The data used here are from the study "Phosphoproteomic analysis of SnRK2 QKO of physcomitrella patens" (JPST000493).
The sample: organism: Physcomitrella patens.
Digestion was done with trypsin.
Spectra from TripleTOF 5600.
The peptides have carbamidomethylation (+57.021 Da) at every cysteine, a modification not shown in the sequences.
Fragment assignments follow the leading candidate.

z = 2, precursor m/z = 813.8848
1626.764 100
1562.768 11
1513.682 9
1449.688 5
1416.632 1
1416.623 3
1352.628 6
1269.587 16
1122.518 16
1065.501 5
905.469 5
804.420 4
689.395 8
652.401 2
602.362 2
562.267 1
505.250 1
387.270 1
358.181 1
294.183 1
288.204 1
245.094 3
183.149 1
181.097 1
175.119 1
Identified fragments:
ion	m/z
y1 +R	175.119
y2 +L	288.204
y3 +V	387.270
y5 +SQ	602.362
y6 +S	689.395
y7 +D	804.420
y8 +T	905.469
y9 +C	1065.501
y10 +G	1122.518
y11 +F	1269.587
y12 +M[+15.9949]	1416.623
y13 +P	1513.682
b3 +LPM[+15.9949]	358.181
b4 +F	505.250
b5 +G	562.267
y12-CH4SO	1352.628
y13-CH4SO	1449.688
b3-CH4SO	294.183
a2	183.149
precursor	1626.764
Candidates, best first:
1) LPM[+15.9949]FGCTDSSQVLR (firm)
Modified residues: oxidation on M3
Formula: C68H111N19O23S2
Theoretical neutral mass: 1625.7542 Da
Explained intensity: 91%
Measured neutral mass: 1625.755 Da
Stretches of unproven order: S10-Q11